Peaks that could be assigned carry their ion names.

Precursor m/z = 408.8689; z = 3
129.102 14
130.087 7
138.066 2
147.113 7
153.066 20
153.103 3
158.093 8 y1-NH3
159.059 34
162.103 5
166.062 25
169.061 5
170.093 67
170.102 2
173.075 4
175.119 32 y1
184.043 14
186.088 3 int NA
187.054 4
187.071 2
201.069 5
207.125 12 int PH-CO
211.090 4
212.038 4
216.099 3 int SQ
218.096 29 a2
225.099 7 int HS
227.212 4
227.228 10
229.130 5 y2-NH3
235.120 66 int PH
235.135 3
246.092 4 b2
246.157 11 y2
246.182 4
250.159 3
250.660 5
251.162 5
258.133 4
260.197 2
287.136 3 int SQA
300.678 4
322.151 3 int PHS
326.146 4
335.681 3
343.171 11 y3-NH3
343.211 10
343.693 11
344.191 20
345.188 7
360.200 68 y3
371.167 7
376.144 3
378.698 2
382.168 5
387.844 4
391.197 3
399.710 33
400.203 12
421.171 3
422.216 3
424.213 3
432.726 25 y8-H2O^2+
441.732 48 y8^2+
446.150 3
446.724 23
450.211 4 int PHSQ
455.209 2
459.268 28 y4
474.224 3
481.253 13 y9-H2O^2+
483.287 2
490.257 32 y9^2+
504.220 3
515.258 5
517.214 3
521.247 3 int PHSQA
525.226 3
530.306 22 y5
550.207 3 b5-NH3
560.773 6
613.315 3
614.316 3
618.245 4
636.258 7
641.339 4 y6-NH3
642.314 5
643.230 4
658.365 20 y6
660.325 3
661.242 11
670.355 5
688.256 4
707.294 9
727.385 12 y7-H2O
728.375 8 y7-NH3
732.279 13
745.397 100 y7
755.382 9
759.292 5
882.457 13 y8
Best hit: NMPHSQAVNAR [secure, 99%]
Theoretical neutral mass: 1223.5829 Da; Precursor error: +1.6 ppm; Intensity explained: 53%; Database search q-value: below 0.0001; Protein match: Unconventional myosin-Vb (myo5b, A0A8M9P3E4); Residues: 391-401; Neutral mass: 1223.585 Da

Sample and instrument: The sample analysed here came from Danio rerio. Protease for the digest: trypsin. Fragmentation mode: HCD.